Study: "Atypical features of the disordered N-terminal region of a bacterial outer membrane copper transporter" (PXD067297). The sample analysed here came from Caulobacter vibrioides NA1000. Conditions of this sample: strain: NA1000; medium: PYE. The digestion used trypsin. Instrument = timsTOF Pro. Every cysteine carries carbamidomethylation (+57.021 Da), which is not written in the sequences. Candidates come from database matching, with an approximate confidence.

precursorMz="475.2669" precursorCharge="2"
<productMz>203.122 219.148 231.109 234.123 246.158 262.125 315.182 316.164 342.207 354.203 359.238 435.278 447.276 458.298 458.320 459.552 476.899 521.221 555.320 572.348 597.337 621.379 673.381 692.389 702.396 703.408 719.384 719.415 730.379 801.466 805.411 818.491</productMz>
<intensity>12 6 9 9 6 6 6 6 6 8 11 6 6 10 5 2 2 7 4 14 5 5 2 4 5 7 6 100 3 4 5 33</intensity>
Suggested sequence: MVFNVLAR (0.99)
PTMs: none; Molecular formula: C43H72N12O10S; Calculated monoisotopic mass: 948.5215 Da; Precursor mass error: -2.4 ppm; Backbone bonds with an ion: 5 of 7; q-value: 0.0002; Taxon: Caulobacter vibrioides; Measured neutral mass: 948.519 Da
Ions assigned:
ion	m/z
y2	246.158
y3	359.238
y5	572.348
y6	719.415
y7	818.491
y5-NH3	555.320
y6-NH3	702.396
a2	203.122